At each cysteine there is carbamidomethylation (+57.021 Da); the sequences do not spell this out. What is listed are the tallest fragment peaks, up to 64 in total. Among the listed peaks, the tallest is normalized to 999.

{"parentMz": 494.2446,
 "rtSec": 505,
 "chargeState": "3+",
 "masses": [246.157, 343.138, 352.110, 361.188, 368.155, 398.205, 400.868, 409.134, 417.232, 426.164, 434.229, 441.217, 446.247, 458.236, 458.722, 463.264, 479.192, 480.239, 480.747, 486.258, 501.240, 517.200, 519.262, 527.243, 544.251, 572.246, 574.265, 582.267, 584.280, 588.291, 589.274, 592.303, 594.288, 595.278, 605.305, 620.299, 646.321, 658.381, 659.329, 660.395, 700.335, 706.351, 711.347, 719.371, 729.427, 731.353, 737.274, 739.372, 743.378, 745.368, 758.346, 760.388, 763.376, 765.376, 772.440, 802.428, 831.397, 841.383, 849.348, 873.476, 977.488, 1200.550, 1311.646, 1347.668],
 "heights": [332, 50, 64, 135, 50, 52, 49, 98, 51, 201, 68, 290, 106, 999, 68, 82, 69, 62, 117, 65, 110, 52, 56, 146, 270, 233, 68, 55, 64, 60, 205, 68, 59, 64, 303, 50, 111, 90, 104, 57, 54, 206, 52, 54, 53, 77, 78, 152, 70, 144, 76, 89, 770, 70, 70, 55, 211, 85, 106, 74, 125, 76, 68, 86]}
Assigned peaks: 246.16 y2 | 361.19 y3 | 458.24 y4 | 605.31 y5 | 706.35 y6 | 763.38 y7 | 745.37 y7-H2O | 368.16 b3-H2O | 426.16 b4-NH3 | 572.25 b5-H2O | 700.34 b6-H2O | 758.35 b7-NH3
Top candidate: QQEGFKGTFPDAR
Conf.: very strong
Formula: C65H97N19O21 | Error: +0.9 ppm | Protein's organism: Homo sapiens | Precursor neutral mass: 1479.712 Da | Order not fixed by the main ion series: Q1-K6, A12-R13

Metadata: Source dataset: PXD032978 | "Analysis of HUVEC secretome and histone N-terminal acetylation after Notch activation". Sample organism: Homo sapiens. Experimental condition: strain: HUVEC; method: timsTOF Pro DDA-PASEF positive mode, C18 nanoLC. Proteins were cut into peptides with trypsin.